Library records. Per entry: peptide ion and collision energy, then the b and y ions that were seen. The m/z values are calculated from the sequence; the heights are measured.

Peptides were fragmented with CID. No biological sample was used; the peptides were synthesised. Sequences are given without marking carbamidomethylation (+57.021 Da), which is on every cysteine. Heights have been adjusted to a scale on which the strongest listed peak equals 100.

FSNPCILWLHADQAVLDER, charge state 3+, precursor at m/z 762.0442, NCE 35
-----
• 968.491 = 100 (y16^2)
• 1025.512 = 19 (y17^2)
• 726.865 = 17 (y12^2)
• 783.407 = 12 (y13^2)
• 990.985 = 10 (b17^2)
• 1069.028 = 8 (y18^2)
• 304.162 = 8 (y2)
• 532.273 = 7 (y4)
• 919.965 = 6 (y15^2)
• 631.341 = 6 (y5)
• 633.826 = 5 (y11^2)
• 719.318 = 5 (b6)
• 349.151 = 5 (b3)
• 832.402 = 4 (b7)
• 1016.501 = 4 (y9)
• 1018.482 = 4 (b8)
• 702.378 = 4 (y6)
• 577.283 = 3 (y10^2)
• 945.464 = 3 (y8)
• 727.848 = 3 (b12^2)
• 419.188 = 3 (y3)
• 839.949 = 2 (y14^2)
• 1153.560 = 2 (y10)
• 670.334 = 2 (b11^2)
• 606.234 = 2 (b5)
• 827.396 = 2 (b14^2)
• 830.437 = 2 (y7)
• 1055.507 = 2 (b18^2)
• 791.877 = 1 (b13^2)
• 235.108 = 1 (b2)
• 1266.644 = 1 (y11)
• 473.235 = 1 (y8^2)
• 1131.566 = 1 (b9)
• 1268.625 = 1 (b10)
• 446.203 = 1 (b4)
• 1582.747 = 1 (b13)
• 1565.807 = 1 (y13)
• 1454.688 = 1 (b12)
• 316.174 = 1 (y5^2)
• 1452.723 = 1 (y12)
• 266.640 = 1 (y4^2)
• 351.693 = 1 (y6^2)
-----

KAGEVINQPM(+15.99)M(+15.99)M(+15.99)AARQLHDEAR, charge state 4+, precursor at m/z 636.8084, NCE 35
-----
• 852.884 = 100 (y14^2)
• 616.294 = 47 (b11^2)
• 806.044 = 37 (y21^3)
• 627.284 = 35 (y5)
• 767.026 = 26 (b20^3)
• 840.457 = 25 (b8)
• 598.356 = 23 (b6)
• 712.399 = 16 (b7)
• 485.272 = 15 (b5)
• 782.365 = 15 (y20^3)
• 548.286 = 14 (y9^2)
• 730.840 = 13 (y12^2)
• 720.343 = 10 (y18^3)
• 583.805 = 10 (y10^2)
• 973.935 = 9 (y16^2)
• 420.732 = 8 (b8^2)
• 246.156 = 8 (y2)
• 804.358 = 8 (y13^2)
• 687.321 = 7 (y17^3)
• 657.323 = 7 (y11^2)
• 490.226 = 7 (y4)
• 375.199 = 6 (y3)
• 602.288 = 6 (b16^3)
• 356.703 = 6 (b7^2)
• 1030.477 = 5 (y17^2)
• 685.669 = 5 (b18^3)
• 916.914 = 5 (y15^2)
• 649.626 = 5 (y16^3)
• 838.899 = 5 (b15^2)
• 740.369 = 4 (y6)
• 959.471 = 4 (b17^2)
• 763.358 = 4 (y19^3)
• 902.929 = 4 (b16^2)
• 559.602 = 4 (b15^3)
• 469.259 = 3 (b9^2)
• 487.563 = 3 (y12^3)
• 790.705 = 3 (b21^3)
• 536.574 = 3 (y13^3)
• 386.203 = 3 (b4)
• 868.427 = 3 (y7)
• 724.012 = 2 (b19^3)
• 314.146 = 2 (y5^2)
• 299.682 = 2 (b6^2)
• 689.812 = 2 (b12^2)
• 243.140 = 2 (b5^2)
• 512.768 = 2 (y8^2)
• 725.330 = 2 (b13^2)
• 365.860 = 1 (y9^3)
• 257.161 = 1 (b3)
• 1144.533 = 1 (y19^2)
• 389.539 = 1 (y10^3)
• 247.461 = 1 (y6^3)
• 200.139 = 1 (b2)
• 438.551 = 1 (y11^3)
• 937.510 = 1 (b9)
• 1095.565 = 1 (y9)
• 342.181 = 1 (y8^3)
• 1084.546 = 1 (b10)
• 1024.528 = 1 (y8)
• 1028.000 = 1 (b18^2)
• 1460.673 = 1 (y12)
• 1080.011 = 1 (y18^2)
• 290.147 = 1 (y7^3)
• 1166.603 = 1 (y10)
• 1208.562 = 1 (y21^2)
-----

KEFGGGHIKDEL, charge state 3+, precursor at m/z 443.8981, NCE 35
-----
• 601.296 = 100 (y11^2)
• 536.775 = 75 (y10^2)
• 599.796 = 28 (b11^2)
• 357.172 = 25 (b7^2)
• 617.350 = 24 (y5)
• 434.730 = 23 (y8^2)
• 377.708 = 22 (y6^2)
• 504.266 = 17 (y4)
• 406.219 = 17 (y7^2)
• 535.275 = 15 (b10^2)
• 405.213 = 11 (b3)
• 463.241 = 9 (y9^2)
• 413.714 = 9 (b8^2)
• 132.102 = 6 (y1)
• 713.337 = 5 (b7)
• 576.278 = 4 (b6)
• 477.761 = 4 (b9^2)
• 754.409 = 3 (y6)
• 462.235 = 3 (b4)
• 826.421 = 2 (b8)
• 376.171 = 2 (y3)
• 925.474 = 2 (y9)
• 258.145 = 2 (b2)
• 260.132 = 2 (b5^2)
• 261.145 = 1 (y2)
• 519.256 = 1 (b5)
• 811.431 = 1 (y7)
• 868.452 = 1 (y8)
• 252.637 = 1 (y4^2)
• 1072.542 = 1 (y10)
• 203.110 = 1 (b3^2)
• 954.516 = 1 (b9)
-----

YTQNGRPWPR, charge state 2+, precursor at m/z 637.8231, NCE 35
-----
• 555.304 = 100 (y4)
• 720.342 = 45 (b6)
• 556.291 = 33 (y9^2)
• 1003.474 = 18 (b8)
• 272.172 = 12 (y2)
• 1100.527 = 11 (b9)
• 505.768 = 8 (y8^2)
• 384.717 = 6 (y6^2)
• 265.118 = 5 (b2)
• 441.738 = 5 (y7^2)
• 768.426 = 4 (y6)
• 458.251 = 3 (y3)
• 393.177 = 3 (b3)
• 817.395 = 3 (b7)
• 1111.576 = 3 (y9)
• 507.220 = 3 (b4)
• 882.469 = 2 (y7)
• 502.241 = 2 (b8^2)
• 711.405 = 1 (y5)
• 409.201 = 1 (b7^2)
• 360.675 = 1 (b6^2)
• 356.206 = 1 (y5^2)
• 1010.528 = 1 (y8)
-----

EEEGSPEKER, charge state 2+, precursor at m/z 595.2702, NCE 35
-----
• 466.228 = 100 (y8^2)
• 658.352 = 85 (y5)
• 802.405 = 63 (y7)
• 530.749 = 62 (y9^2)
• 432.257 = 52 (y3)
• 931.448 = 39 (y8)
• 1015.421 = 30 (b9)
• 532.189 = 21 (b5)
• 758.284 = 17 (b7)
• 329.680 = 13 (y5^2)
• 304.162 = 12 (y2)
• 259.092 = 11 (b2)
• 886.379 = 10 (b8)
• 175.119 = 9 (y1)
• 508.214 = 7 (b9^2)
• 445.157 = 5 (b4)
• 561.299 = 5 (y4)
• 388.135 = 5 (b3)
• 373.196 = 4 (y6^2)
• 629.241 = 2 (b6)
-----

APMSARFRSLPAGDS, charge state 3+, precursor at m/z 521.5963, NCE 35
-----
• 729.370 = 100 (b14^2)
• 671.856 = 40 (b13^2)
• 643.345 = 31 (b12^2)
• 697.846 = 18 (y13^2)
• 559.272 = 11 (y6)
• 559.300 = 11 (b10^2)
• 446.188 = 5 (y5)
• 746.372 = 3 (y14^2)
• 459.242 = 3 (b8^2)
• 607.827 = 2 (b11^2)
• 632.326 = 2 (y12^2)
• 221.077 = 2 (y2)
• 169.097 = 2 (b2)
• 588.810 = 1 (y11^2)
• 646.304 = 1 (y7)
• 475.241 = 1 (y9^2)
• 300.138 = 1 (b3)
• 278.098 = 1 (y3)
• 458.207 = 1 (b5)
• 387.170 = 1 (b4)
• 349.135 = 1 (y4)
• 802.405 = 1 (y8)
• 381.192 = 1 (b7^2)
• 553.291 = 1 (y10^2)
• 614.308 = 1 (b6)
• 761.376 = 1 (b7)
-----